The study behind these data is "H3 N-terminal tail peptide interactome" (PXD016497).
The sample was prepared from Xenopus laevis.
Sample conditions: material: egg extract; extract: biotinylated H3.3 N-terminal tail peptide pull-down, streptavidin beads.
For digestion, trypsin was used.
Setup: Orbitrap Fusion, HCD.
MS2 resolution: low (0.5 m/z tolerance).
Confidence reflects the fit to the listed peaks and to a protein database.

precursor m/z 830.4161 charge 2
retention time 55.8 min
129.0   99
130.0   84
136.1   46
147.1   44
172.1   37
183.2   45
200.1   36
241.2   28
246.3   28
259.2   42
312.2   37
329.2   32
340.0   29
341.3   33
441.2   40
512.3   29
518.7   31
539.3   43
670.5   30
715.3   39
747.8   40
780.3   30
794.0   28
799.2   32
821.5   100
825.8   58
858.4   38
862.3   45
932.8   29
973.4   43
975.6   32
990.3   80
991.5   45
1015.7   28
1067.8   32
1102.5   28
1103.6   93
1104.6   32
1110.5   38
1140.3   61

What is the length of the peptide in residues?
Residue count: 14.

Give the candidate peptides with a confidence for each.
  QAEEVLQQEMEVVK 99%

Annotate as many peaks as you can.
147.1  y1
246.3  y2
862.3  y7
990.3  y8
1103.6  y9
200.1  b2
329.2  b3
129.0  y1-H2O
312.2  b3-NH3
441.2  b4-NH3
539.3  b5-H2O
780.3  b7-H2O
172.1  a2
821.5  parent-H2O^2+
991.5  y8 M+1
1104.6  y9 M+1

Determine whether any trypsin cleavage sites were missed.
Count: 0.

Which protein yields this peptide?
Cell division cycle 5-like protein (cdc5l.L, A1A5J6), residues 633 to 646; the same sequence is also encoded elsewhere (other genes: 1).

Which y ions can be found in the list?
y1, y2, y7, y8 and y9.

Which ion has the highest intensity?
Assignment for m/z 821.5: parent-H2O^2+, i.e. the whole peptide after loss of water.